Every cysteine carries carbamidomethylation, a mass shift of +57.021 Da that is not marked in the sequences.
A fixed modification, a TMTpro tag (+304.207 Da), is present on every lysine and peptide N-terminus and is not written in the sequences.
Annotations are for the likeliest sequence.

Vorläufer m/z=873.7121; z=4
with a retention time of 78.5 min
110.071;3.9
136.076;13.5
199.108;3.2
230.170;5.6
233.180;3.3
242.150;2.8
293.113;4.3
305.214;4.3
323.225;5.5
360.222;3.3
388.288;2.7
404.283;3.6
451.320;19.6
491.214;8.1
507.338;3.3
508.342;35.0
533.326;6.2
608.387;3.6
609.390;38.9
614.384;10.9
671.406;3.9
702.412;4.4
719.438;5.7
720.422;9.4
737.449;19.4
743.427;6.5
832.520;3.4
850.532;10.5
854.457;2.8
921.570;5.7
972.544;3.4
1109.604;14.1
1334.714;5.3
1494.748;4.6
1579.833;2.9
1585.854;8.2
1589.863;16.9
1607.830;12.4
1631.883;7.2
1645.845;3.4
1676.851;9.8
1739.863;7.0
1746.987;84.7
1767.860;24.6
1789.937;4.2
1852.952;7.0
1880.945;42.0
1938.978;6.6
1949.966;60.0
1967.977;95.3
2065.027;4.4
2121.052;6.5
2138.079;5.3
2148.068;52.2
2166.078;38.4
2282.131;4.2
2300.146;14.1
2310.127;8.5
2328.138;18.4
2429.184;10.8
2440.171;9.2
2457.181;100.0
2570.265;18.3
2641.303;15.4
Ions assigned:
1967.977  b14
1949.966  b14-H2O
2148.068  b16-H2O
1880.945  b13
609.390  y3
2166.078  b16
508.342  y2
1767.860  b12
451.320  y1
737.449  y4
1109.604  b7
136.076  immonium Y
1607.830  b11
850.532  y5
720.422  y4-NH3
2440.171  b18-H2O
491.214  internal PTYE
1852.952  a13
1739.863  a12
533.326  b2
921.570  y6
719.438  y4-H2O
1334.714  b9
2138.079  a16
1494.748  b10
2065.027  b15
293.113  internal YE
305.214  cleaved tag
110.071  immonium H
404.283  b1
832.520  y5-H2O
972.544  b6
360.222  y4-H2O^2+
199.108  internal PT
1579.833  a11
242.150  internal LQ
Shortlist:
1. VEPADRHPQCLCLSPTYELALQTGK	99%
Formula: C140[13C]14H249N37[15N]4O46S2
Precursor mass error: -0.1 ppm
Explained intensity: 60%
Bond coverage: 18 of 24

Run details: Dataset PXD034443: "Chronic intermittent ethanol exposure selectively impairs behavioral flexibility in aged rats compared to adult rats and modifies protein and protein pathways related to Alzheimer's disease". The sample was prepared from Rattus norvegicus. Proteolytic enzyme: trypsin. Instrument = Q Exactive HF.